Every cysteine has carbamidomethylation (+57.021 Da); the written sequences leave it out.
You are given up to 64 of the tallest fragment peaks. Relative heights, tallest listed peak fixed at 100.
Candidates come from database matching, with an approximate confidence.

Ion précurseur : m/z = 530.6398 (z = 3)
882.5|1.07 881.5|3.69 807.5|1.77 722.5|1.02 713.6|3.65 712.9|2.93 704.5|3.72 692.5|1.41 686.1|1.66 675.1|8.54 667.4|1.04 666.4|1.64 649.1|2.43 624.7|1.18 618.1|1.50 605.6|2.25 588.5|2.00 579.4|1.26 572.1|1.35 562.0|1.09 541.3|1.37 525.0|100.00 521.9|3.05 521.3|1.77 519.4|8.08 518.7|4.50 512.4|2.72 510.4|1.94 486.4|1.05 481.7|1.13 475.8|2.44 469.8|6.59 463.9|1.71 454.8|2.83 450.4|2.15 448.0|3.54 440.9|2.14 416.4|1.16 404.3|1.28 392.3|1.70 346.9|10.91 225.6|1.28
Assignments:
346.9  y5++
440.9  b8-H2O++
525.0  p-H2O+++
649.1  b11++
675.1  y11++
712.9  b12++
881.5  b8-NH3+
882.5  b8-NH3+ iso1
Peptide call: QLNSKLVDLERKF, 99%
Mods: none | Monoisotopic mass: 1588.8937 Da | Mass error: +2.4 ppm | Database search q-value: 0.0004 | Source protein: Cubilin (CUBN, O60494) | Residues: 112-124 | Measured neutral mass: 1588.898 Da

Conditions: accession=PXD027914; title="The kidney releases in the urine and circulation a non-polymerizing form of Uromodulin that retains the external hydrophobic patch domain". Organism of origin: Homo sapiens. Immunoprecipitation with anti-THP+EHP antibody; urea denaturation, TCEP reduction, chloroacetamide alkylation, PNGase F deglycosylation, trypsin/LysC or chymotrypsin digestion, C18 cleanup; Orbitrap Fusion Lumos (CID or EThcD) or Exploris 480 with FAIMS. Sample details: method: Orbitrap Fusion Lumos, chymotrypsin digest, CID. Digest: chymotrypsin. MS/MS fragmentation: CID. The fragment scans are low resolution (about ±0.5 m/z).